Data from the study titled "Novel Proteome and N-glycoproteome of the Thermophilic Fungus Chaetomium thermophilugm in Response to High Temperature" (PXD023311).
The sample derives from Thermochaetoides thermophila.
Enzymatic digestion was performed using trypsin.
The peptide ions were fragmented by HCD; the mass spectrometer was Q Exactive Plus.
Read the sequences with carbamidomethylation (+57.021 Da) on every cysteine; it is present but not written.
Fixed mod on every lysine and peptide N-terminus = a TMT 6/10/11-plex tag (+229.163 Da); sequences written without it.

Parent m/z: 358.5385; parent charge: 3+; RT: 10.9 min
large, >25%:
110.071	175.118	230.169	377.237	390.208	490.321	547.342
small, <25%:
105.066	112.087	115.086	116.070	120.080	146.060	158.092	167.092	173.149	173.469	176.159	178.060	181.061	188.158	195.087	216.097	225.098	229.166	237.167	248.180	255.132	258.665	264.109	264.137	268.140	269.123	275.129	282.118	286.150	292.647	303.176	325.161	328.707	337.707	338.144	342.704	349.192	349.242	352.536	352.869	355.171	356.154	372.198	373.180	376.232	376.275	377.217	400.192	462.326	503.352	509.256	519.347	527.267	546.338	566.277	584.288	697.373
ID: FLGHSQR
Estimated confidence: 0.99
Molecular formula: C45[13C]4H77N14[15N]O12
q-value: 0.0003
Taxon: Chaetomium thermophilum
Neutral mass: 1072.594 Da
Peak assignments:
110.071	imm. H
112.087	imm. R-NH3
120.080	imm. F
158.092	y1-NH3
167.092	internal GH-CO
175.118	y1
195.087	internal GH
216.097	internal SQ
225.098	internal HS
230.169	cleaved tag
255.132	y4-H2O^2
264.109	internal GHS-H2O
264.137	y4^2
282.118	internal GHS
286.150	y2-NH3
292.647	y5^2
303.176	y2
342.704	b4^2
349.192	y6^2
349.242	a1
352.536	precursor-H2O^3
352.869	precursor-H2O^3+i
372.198	y3-H2O
373.180	y3-NH3
377.217	b5-H2O^2
377.237	b1
390.208	y3
462.326	a2
490.321	b2
509.256	y4-H2O
519.347	a3
527.267	y4
547.342	b3
566.277	y5-H2O
584.288	y5
697.373	y6